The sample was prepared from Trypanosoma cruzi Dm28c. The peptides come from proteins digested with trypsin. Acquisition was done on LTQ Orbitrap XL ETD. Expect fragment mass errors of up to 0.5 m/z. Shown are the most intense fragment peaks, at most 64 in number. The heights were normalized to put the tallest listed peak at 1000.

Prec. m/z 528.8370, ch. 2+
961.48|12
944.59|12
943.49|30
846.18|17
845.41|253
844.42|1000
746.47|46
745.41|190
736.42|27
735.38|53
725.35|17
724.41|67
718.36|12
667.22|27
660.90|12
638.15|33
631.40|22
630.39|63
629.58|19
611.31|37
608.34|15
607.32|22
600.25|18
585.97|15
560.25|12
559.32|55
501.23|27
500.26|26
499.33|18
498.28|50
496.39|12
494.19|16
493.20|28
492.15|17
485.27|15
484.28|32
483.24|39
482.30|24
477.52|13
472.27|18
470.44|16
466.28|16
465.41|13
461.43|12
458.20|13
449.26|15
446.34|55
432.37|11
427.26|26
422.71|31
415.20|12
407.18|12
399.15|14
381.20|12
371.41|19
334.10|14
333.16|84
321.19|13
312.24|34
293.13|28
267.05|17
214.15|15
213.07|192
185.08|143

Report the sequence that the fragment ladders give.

A precursor at m/z 528.8370 with charge 2+ means a neutral mass of 1055.659 Da.

y ladder, starting at 19.018 for water plus a proton, read from the C-terminus:
y? 333.16: +314.14 = a mass that would fit K/Q + W
y? 446.34: +113.18 = L/I
y? 559.32: +112.98 = L/I
y? 630.39: +71.07 = A
y? 745.41: +115.02 = D
y? 844.42: +99.01 = V
y? 943.49: +99.07 = V
The gap from the last y ion to the whole peptide (MH+) is 113.18, which corresponds to L/I

Take a proton (1.007) as the start and read the b series from the N-terminus:
b2 213.07: +212.06 = a mass that would fit D + P, or L/I + V
b3 312.24: +99.17 = V
b4 427.26: +115.02 = D
b5 498.28: +71.02 = A
b6 611.31: +113.03 = L/I
b7 724.41: +113.10 = L/I
Mass difference, last b ion to MH+ minus H2O: 314.25 = a mass that would fit K/Q + W

So far the sequence reads LVVDALL<314.14>, with masses in place of the unread parts. Each L may be isoleucine.

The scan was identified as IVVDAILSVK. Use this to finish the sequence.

The gap of 314.14 is SVK, calculated 314.195.
Its calculated mass is 1055.659 Da, and the precursor gives 1055.659.

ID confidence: 0.99
Fragment assignments: 185.08 -> a2, 213.07 -> b2, 312.24 -> b3, 333.16 -> y3, 422.71 -> y8^2, 427.26 -> b4, 446.34 -> y4, 498.28 -> b5, 499.33 -> b5 isotope, 559.32 -> y5, 560.25 -> y5 isotope, 611.31 -> b6, 630.39 -> y6, 631.40 -> y6 isotope, 724.41 -> b7, 725.35 -> b7 isotope, 745.41 -> y7, 746.47 -> y7 isotope, 844.42 -> y8, 845.41 -> y8 isotope, 943.49 -> y9, 944.59 -> y9 isotope